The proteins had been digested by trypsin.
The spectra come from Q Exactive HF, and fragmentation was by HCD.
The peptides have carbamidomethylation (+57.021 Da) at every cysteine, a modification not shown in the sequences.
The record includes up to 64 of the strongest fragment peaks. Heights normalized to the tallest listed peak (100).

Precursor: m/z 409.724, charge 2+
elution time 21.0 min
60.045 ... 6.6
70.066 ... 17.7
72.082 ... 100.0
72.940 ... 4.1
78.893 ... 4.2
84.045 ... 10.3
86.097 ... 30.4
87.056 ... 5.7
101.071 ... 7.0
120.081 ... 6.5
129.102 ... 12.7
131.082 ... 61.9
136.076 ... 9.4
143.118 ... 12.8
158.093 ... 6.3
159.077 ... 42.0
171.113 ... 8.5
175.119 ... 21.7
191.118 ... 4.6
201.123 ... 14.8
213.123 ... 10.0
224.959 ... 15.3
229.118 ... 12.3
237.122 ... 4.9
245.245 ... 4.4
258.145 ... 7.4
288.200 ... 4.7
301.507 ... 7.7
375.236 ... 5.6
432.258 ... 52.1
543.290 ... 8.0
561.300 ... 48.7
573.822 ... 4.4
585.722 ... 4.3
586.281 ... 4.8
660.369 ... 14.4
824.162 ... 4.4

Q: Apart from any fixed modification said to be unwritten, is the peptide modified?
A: The answer is no.

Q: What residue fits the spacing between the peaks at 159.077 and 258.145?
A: The interval measures 99.068 and matches valine (V), residue mass 99.068.

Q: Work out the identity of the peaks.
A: 175.12 y1 +R, 288.20 y2 +L, 375.24 y3 +S, 432.26 y4 +G, 561.30 y5 +E, 660.37 y6 +V, 159.08 b2 +SA, 258.15 b3 +V, 158.09 y1-NH3, 543.29 y5-H2O, 60.05 a1, 131.08 a2, 143.12 internal AV-CO, 171.11 internal AV, 201.12 internal SL, 229.12 internal VE, 72.08 imm. V, 84.05 imm. E-H2O, 86.10 imm. L/I

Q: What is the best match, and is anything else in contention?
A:
* SAVEGSLR, probability 99%